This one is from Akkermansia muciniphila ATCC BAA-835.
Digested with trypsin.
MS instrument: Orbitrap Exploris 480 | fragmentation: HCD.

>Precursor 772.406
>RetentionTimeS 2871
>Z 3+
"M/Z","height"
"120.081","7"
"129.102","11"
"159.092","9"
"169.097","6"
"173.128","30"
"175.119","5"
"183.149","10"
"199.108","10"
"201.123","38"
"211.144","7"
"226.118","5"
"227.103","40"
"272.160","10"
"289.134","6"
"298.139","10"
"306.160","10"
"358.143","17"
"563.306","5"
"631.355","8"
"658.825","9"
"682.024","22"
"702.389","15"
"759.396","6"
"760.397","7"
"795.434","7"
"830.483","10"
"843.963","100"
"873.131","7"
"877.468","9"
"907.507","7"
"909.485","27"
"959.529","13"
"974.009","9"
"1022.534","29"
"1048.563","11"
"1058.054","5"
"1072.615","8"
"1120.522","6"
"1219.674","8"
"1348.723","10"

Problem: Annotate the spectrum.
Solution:
* 175.12 = y1
* 631.36 = y6
* 702.39 = y7
* 830.48 = y8
* 959.53 = y9
* 1072.62 = y10
* 1219.67 = y11
* 1348.72 = y12
* 795.43 = y15^2+
* 843.96 = y16^2+
* 909.49 = y17^2+
* 974.01 = y18^2+
* 1022.53 = y19^2+
* 682.02 = y19^3+
* 1058.05 = y20^2+
* 201.12 = b2
* 272.16 = b3
* 173.13 = a2
* 169.10 = internal AP
* 199.11 = internal PE-CO
* 226.12 = internal PGA
* 227.10 = internal PE
* 298.14 = internal APE
* 358.14 = internal PEM
* 120.08 = immonium F

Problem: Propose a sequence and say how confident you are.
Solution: SLAPEMPGAIEFIEKATANGIR, probability 0.99